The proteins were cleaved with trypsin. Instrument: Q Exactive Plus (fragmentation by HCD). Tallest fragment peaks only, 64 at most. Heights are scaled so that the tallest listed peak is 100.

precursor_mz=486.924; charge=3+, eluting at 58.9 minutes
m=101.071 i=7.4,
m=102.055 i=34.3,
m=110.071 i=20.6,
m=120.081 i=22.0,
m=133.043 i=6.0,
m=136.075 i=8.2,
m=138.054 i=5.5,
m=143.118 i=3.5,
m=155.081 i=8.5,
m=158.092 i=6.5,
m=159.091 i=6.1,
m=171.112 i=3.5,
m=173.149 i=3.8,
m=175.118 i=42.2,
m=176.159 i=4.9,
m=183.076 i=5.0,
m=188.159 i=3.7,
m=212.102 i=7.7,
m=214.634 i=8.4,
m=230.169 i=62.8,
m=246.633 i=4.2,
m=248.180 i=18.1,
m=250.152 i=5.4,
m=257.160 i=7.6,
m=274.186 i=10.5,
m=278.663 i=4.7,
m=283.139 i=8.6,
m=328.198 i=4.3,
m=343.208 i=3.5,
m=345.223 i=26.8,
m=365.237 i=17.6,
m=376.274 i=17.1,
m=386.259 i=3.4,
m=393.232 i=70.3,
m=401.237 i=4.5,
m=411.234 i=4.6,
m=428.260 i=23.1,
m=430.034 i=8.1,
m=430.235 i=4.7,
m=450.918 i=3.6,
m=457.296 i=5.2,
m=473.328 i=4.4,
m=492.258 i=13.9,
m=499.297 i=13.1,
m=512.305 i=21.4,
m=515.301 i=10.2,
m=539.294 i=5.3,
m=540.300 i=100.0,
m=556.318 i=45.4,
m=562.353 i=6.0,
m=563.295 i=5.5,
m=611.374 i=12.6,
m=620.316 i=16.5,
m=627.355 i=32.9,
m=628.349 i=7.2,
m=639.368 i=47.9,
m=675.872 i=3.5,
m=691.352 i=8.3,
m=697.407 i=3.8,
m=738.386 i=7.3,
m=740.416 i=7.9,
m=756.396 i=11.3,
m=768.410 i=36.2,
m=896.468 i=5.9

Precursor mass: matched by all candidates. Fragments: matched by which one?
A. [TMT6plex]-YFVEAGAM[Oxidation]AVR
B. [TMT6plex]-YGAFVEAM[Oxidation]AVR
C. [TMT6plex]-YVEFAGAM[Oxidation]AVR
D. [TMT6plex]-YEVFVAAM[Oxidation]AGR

Final answer: A, [TMT6plex]-YFVEAGAM[Oxidation]AVR.

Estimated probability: 0.99
Fragment ions:
y1	175.118
y2	274.186
y3	345.223
y4	492.258
y4^2	246.633
y5	563.295
y6	620.316
y7	691.352
b1	393.232
b2	540.300
b3	639.368
b4	768.410
b6	896.468
y1-NH3	158.092
y2-NH3	257.160
y3-NH3	328.198
y4-CH4SO	428.260
y4-CH4SO^2	214.634
y5-CH4SO	499.297
y6-CH4SO	556.318
y7-CH4SO	627.355
y8-CH4SO	756.396
a1	365.237
a2	512.305
a3	611.374
a4	740.416
internal AV-CO	143.118
internal AV	171.112
immonium E	102.055
immonium F	120.081
immonium Y	136.075
intact tag	230.169